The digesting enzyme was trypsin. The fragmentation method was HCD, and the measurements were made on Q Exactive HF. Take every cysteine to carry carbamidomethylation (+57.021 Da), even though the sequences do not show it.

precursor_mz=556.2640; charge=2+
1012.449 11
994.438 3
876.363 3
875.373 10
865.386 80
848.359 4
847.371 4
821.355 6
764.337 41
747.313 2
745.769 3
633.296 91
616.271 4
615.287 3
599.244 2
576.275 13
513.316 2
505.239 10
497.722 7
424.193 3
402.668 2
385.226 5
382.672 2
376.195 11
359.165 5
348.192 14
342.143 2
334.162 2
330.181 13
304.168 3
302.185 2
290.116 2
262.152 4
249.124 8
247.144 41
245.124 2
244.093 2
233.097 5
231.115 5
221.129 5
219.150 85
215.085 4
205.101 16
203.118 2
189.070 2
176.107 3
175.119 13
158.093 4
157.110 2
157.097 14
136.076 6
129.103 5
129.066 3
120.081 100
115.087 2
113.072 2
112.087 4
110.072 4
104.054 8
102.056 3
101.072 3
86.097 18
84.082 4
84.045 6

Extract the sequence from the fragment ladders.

The neutral mass is 1110.513 Da for the 2+ precursor at m/z 556.2640.

From a start of water plus a proton (19.018), the y ions read from the C-terminal end:
y1 175.119: +156.101 = R
y2 262.152: +87.033 = S
y3 376.195: +114.043 = N
y4 505.239: +129.044 = E
y5 576.275: +71.036 = A
y6 633.296: +57.021 = G
y7 764.337: +131.041 = M
y8 865.386: +101.049 = T
y9 1012.449: +147.063 = F
Between the last y ion and the whole peptide (MH+): 99.07 = V

b ions in order from the N-terminus, measured from a proton (1.007):
b2 247.144: +246.137 = maybe F + V; order not shown
b3 348.192: +101.048 = T

Sequence matched: VFTMGAENSR (theoretical mass 1110.513 Da).

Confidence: 99%
Peak assignments:
y1	175.119
y2	262.152
y3	376.195
y4	505.239
y5	576.275
y6	633.296
y7	764.337
y7++	382.672
y8	865.386
y9	1012.449
b2	247.144
b3	348.192
y1-H2O	157.110
y1-NH3	158.093
y2-NH3	245.124
y3-NH3	359.165
y6-H2O	615.287
y6-NH3	616.271
y7-NH3	747.313
y8-H2O	847.371
y8-NH3	848.359
y8-H2O++	424.193
y9-H2O	994.438
y9-H2O++	497.722
b3-H2O	330.181
a2	219.150
internal GA-CO	101.072
internal GA	129.066
internal MG	189.070
internal TM-CO	205.101
internal TM-H2O	215.085
internal FT-CO	221.129
internal FT-H2O	231.115
internal TM	233.097
internal EN	244.093
internal FT	249.124
internal TMG	290.116
Imm-E-H2O	84.045
Imm-E	102.056
Imm-M	104.054
Imm-R-NH3	112.087
Imm-F	120.081